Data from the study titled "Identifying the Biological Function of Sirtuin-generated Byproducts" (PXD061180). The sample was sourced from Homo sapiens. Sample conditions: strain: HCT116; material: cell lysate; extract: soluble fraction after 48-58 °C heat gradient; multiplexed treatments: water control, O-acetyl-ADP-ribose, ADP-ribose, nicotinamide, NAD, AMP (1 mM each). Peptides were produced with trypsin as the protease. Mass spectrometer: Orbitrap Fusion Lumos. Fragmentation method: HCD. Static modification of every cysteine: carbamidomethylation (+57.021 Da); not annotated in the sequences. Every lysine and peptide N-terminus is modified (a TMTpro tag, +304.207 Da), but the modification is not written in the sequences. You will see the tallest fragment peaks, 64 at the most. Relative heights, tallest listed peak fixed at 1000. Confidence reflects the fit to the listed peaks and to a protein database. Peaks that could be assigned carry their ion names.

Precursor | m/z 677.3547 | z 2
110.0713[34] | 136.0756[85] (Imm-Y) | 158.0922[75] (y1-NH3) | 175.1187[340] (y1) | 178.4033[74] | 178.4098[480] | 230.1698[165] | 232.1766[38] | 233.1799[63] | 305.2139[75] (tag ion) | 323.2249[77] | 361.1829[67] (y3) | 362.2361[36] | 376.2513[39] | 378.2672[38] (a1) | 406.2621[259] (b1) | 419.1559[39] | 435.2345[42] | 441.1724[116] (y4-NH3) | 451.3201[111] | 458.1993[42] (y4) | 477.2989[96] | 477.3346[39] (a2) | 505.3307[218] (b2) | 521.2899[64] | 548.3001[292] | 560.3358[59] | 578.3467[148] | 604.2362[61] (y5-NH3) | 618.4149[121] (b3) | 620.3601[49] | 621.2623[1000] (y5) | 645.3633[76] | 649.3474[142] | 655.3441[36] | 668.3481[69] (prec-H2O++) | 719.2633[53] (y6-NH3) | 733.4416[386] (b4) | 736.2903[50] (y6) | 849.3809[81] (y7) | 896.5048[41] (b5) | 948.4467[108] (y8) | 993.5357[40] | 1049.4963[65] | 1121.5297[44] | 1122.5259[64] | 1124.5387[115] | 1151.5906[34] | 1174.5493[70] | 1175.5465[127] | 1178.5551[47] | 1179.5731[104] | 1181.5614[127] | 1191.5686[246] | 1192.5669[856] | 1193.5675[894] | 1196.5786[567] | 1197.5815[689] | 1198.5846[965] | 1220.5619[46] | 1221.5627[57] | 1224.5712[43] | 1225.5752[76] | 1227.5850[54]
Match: TVIDYN[-17.0265]GER
Confidence: highly likely
Calculated mass: 1352.6897 Da; Error: +3.8 ppm; Protein: Protein disulfide-isomerase (P4HB, P07237); Organism: Homo sapiens; Order taken from the database: G7-E8